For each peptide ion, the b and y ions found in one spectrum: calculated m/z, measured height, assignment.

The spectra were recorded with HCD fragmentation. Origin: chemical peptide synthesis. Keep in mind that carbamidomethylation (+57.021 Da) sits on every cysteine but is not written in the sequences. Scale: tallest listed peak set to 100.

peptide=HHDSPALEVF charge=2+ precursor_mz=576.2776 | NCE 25
166.086  23 y(1)
265.155  24 y(2)
275.125  3 b(2)
287.622  1 b(5) 2+
323.141  4 b(6) 2+
379.683  21 b(7) 2+
390.152  1 b(3)
394.197  2 y(3)
444.204  100 b(8) 2+
477.184  5 b(4)
493.738  16 b(9) 2+
507.281  1 y(4)
574.237  1 b(5)
645.274  25 b(6)
675.371  1 y(6)
758.358  26 b(7)
887.401  99 b(8)
986.469  14 b(9)

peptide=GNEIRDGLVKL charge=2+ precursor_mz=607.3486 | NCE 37
132.102  2 y(1)
172.072  9 b(2)
260.197  52 y(2)
301.114  9 b(3)
359.265  4 y(3)
457.295  1 y(8) 2+
529.371  2 y(5)
570.299  6 b(5)
685.326  15 b(6)
742.348  19 b(7)
800.499  4 y(7)
855.432  100 b(8)
913.583  4 y(8)
954.500  85 b(9)
1042.625  3 y(9)
1082.595  6 b(10)

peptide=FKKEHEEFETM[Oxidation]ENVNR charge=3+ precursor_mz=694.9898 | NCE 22
175.119  9 y(1)
276.171  23 b(2)
289.162  20 y(2)
335.687  3 b(5) 2+
388.230  11 y(3)
389.679  12 y(6) 2+
400.208  12 b(6) 2+
404.266  3 b(3)
440.203  45 y(7) 2+
464.730  33 b(7) 2+
502.273  30 y(4)
504.724  6 y(8) 2+
533.308  7 b(4)
538.264  42 b(8) 2+
578.259  14 y(9) 2+
602.785  100 b(9) 2+
631.316  51 y(5)
642.780  7 y(10) 2+
653.309  57 b(10) 2+
670.367  16 b(5)
707.301  10 y(11) 2+
726.827  50 b(11) 2+
775.831  17 y(12) 2+
778.351  37 y(6)
791.348  32 b(12) 2+
799.410  9 b(6)
840.352  9 y(13) 2+
848.370  14 b(13) 2+
879.399  43 y(7)
897.904  15 b(14) 2+
904.399  50 y(14) 2+
928.452  9 b(7)
954.925  10 b(15) 2+
968.447  2 y(15) 2+
1008.441  16 y(8)
1075.521  6 b(8)
1155.510  9 y(9)
1204.563  18 b(9)
1284.552  4 y(10)
1305.611  2 b(10)

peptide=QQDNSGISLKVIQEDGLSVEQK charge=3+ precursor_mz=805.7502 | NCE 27
147.113  42 y(1)
257.124  24 b(2)
275.171  35 y(2)
404.214  24 y(3)
503.282  34 y(4)
590.314  41 y(5)
736.901  29 y(13) 2+
760.420  42 y(7)
836.959  100 y(15) 2+
875.447  39 y(8)
893.501  29 y(16) 2+
922.012  73 y(17) 2+
965.528  51 y(18) 2+
1004.490  51 y(9)
1022.550  30 y(19) 2+
1080.063  93 y(20) 2+
1132.548  50 y(10)
1245.632  44 y(11)
1344.701  35 y(12)

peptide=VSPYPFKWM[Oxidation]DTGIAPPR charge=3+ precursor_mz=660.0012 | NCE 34
175.119  11 y(1)
185.116  3 y(3) 2+
187.108  17 b(2)
220.634  1 y(4) 2+
272.172  6 y(2)
277.176  2 y(5) 2+
284.160  2 b(3)
369.224  57 y(3)
440.262  44 y(4)
447.224  1 b(4)
553.346  9 y(5)
580.282  2 y(10) 2+
610.367  32 y(6)
644.329  33 y(11) 2+
691.345  2 b(6)
711.415  31 y(7)
717.864  14 y(12) 2+
766.390  100 y(13) 2+
805.390  1 b(14) 2+
819.440  2 b(7)
826.442  20 y(8)
847.922  12 y(14) 2+
896.448  3 y(15) 2+
973.477  14 y(9)
1005.519  1 b(8)
1159.556  25 y(10)
1287.651  5 y(11)
1434.720  2 y(12)
1531.773  1 y(13)